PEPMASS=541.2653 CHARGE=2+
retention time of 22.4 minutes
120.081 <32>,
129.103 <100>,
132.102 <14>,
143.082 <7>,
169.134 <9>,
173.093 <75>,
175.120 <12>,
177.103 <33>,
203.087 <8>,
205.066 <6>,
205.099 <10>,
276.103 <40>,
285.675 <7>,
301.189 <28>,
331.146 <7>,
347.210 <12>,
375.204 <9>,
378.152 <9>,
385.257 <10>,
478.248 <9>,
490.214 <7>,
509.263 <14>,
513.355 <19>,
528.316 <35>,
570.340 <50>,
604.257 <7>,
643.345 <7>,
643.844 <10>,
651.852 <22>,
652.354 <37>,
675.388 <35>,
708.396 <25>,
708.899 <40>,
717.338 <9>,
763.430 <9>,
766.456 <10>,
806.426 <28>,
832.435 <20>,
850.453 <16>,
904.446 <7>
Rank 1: AGM(ox)MFGGIKPG
Confidence: confident, 99%
Other contenders: n/a
Elemental formula: C47H76N12O13S2 | Intensity explained: 38% | Bonds covered: 5 of 10 | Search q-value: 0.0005 | Measured neutral mass: 1080.516 Da | Specificity: one end was not made by the enzyme | Residues whose order the peaks leave open: A1-M3, G6-I8, P10-G11
Peak identities: {"y2": 173.09, "y3": 301.19, "y6": 528.32, "y7": 675.39, "y8": 806.43, "b3": 276.10, "b5-64": 490.21, "b7-64": 604.26, "b8-64": 717.34, "parent-64(2+)": 509.26, "FGGI internal": 375.20, "imm F": 120.08}

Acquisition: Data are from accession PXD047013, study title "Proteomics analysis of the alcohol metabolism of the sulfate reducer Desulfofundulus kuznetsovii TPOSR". The biological source of the sample is Desulfofundulus sp. TPOSR. The sample: strain: TPOSR (DSM 110707); genome: GCF_011393055.1; material: cells; treatment: methanol (20 mM) as electron donor; time: mid-exponential phase. Protease: trypsin. Spectra were acquired by HCD fragmentation; the instrument was Orbitrap Exploris 480.